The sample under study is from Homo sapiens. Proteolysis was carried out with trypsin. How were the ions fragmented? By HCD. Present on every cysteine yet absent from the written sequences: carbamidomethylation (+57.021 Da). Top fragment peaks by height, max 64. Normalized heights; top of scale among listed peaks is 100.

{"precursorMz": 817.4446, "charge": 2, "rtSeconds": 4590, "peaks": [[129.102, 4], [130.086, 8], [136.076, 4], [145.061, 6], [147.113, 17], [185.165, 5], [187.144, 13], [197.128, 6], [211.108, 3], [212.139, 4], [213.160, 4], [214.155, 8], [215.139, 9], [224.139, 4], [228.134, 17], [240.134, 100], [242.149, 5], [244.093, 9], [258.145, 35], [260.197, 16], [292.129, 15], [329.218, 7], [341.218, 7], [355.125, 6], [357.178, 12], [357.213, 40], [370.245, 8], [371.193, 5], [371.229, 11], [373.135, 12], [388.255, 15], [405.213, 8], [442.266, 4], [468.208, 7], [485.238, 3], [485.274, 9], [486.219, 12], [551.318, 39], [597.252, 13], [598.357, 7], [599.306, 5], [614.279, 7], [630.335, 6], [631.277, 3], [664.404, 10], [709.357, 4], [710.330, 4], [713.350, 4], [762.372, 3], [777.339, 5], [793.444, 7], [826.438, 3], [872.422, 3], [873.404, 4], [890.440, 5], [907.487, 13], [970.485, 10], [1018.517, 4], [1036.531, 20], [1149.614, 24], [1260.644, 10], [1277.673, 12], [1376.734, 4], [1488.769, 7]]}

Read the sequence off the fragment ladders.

The neutral mass calculated from the precursor m/z 817.4446 and charge 2+ is 1632.875 Da.

From the C-terminus, the y series, with water plus one proton (19.018) as its origin:
y1 147.113: +128.095 = K
y2 260.197: +113.084 = L/I
y3 388.255: +128.058 = Q
y4 551.318: +163.063 = Y
y5 664.404: +113.086 = L/I
y6 793.444: +129.040 = E
y7 907.487: +114.043 = N
y8 1036.531: +129.044 = E
y9 1149.614: +113.083 = L/I
y10 1277.673: +128.059 = Q
y11 1376.734: +99.061 = V
Remainder from the last y ion to MH+: 257.15 = a mass that would fit E + K, or R + T

b series, read from the N-terminus, beginning at a proton (1.007):
b? 145.061: +144.054 = a mass that would fit G + S
b? 258.145: +113.084 = L/I
b? 357.213: +99.068 = V
b? 485.274: +128.061 = Q
b? 598.357: +113.083 = L/I
b? 970.485: +372.128 = a gap (residues unknown)

From these steps alone: {144.054}LVQLENELYQLK. Each L may be isoleucine.

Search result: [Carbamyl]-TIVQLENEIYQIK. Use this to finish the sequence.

- [Carbamyl]-T: calculated 144.053, observed 144.054
The whole peptide comes to 1632.872 Da, against 1632.875 measured.

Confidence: 99%
Fragment assignments:
mz,ion
147.113,y1
260.197,y2
388.255,y3
551.318,y4
664.404,y5
793.444,y6
907.487,y7
1036.531,y8
1149.614,y9
1277.673,y10
1376.734,y11
145.061,b1
258.145,b2
357.213,b3
485.274,b4
598.357,b5
970.485,b8
129.102,y1-H2O
130.086,y1-NH3
370.245,y3-H2O
371.229,y3-NH3
1018.517,y8-H2O
1260.644,y10-NH3
630.335,y10-H2O²⁺
240.134,b2-H2O
329.218,a3
185.165,IV-CO internal
213.160,IV internal
214.155,QL-CO internal
228.134,VQ internal
242.149,QL internal
244.093,EN internal
292.129,YQ internal
341.218,IVQ internal
355.125,ENE-H2O internal
357.178,LEN internal
371.193,QLE internal
373.135,ENE internal
405.213,IYQ internal
485.238,QLEN internal
486.219,LENE internal
136.076,imm Y